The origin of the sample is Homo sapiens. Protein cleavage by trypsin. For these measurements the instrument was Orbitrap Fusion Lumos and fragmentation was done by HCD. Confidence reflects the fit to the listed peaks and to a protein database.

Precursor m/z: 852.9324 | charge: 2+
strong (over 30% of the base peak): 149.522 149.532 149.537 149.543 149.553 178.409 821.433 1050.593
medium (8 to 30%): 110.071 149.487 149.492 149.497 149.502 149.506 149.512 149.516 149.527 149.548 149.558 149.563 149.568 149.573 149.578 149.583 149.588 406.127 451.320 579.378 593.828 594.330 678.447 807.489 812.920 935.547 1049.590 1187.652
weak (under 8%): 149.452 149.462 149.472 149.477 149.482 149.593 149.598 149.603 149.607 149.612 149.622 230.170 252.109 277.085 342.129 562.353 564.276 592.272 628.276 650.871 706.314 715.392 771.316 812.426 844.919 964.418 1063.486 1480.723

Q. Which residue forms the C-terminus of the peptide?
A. Lysine, i.e. K.

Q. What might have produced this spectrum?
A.
1. M[Oxidation]EELHNQEVQK[TMTpro]: high, 99%

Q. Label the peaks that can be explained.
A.
- y1, 451.320
- y2, 579.378
- y6, 1049.590
- y3, 678.447
- b3, 406.127
- y4, 807.489
- H immonium, 110.071
- y7++, 593.828
- y5, 935.547
- b2, 277.085
- b5-CH4SO, 592.272
- b6-CH4SO, 706.314
- b3-CH4SO, 342.129
- y2-NH3, 562.353

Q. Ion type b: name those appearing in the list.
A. b2 and b3.

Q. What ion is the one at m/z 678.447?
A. The identity of the m/z 678.447 peak is y3: the last 3 residues (VQK), charge 1+.

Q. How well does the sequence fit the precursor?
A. Theory gives m/z 852.9309; the error is then +1.7 ppm.